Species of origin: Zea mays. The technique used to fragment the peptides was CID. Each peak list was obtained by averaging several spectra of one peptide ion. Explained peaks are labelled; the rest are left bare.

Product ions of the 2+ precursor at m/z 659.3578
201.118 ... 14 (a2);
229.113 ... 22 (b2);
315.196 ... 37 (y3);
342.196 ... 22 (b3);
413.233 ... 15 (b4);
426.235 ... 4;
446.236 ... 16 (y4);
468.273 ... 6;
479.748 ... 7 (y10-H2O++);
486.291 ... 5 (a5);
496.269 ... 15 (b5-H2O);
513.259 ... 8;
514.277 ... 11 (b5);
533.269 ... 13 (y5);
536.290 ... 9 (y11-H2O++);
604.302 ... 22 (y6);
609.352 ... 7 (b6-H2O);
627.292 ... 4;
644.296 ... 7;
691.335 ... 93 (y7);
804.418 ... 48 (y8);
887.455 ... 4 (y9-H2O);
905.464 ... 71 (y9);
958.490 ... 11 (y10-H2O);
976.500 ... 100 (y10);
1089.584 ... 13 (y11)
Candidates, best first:
#1 DLIATISASMPAK (99%)
PTMs: none; Theoretical neutral mass: 1316.7010 Da; Explained intensity: 95%